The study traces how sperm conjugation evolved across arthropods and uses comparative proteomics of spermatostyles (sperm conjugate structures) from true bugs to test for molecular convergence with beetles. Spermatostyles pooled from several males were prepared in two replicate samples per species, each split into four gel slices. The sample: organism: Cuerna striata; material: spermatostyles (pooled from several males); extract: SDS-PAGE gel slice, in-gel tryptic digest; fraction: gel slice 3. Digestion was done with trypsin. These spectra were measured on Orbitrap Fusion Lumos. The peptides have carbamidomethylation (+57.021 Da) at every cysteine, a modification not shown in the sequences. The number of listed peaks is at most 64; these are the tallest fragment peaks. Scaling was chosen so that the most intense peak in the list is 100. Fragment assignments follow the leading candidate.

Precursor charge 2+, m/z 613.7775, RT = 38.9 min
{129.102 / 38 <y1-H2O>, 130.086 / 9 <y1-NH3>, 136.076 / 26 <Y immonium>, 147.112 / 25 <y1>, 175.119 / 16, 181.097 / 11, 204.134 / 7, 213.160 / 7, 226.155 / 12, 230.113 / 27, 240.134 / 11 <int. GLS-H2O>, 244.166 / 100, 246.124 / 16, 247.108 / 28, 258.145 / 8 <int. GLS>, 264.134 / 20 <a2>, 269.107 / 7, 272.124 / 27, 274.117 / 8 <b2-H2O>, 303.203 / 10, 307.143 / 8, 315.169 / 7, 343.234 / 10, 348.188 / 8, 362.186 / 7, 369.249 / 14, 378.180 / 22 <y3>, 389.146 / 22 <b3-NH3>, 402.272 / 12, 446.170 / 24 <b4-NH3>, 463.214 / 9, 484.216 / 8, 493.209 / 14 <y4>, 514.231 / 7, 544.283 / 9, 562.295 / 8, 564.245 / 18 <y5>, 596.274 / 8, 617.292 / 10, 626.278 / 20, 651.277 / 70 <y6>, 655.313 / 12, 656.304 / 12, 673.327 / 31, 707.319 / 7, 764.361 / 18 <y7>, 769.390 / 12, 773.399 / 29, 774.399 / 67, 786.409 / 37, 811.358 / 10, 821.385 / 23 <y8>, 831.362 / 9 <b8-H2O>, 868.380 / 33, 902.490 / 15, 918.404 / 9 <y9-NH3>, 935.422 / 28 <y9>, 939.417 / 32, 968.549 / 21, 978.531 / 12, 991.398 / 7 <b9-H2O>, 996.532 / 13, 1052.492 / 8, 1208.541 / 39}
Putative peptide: QYNGLSADCAK
Match probability: 99%
Monoisotopic mass: 1225.5397 Da | Share of listed intensity explained: 34% | Bond coverage: 8 of 10 | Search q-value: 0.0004 | Order not shown by the fragments: Q1-Y2, C9-A10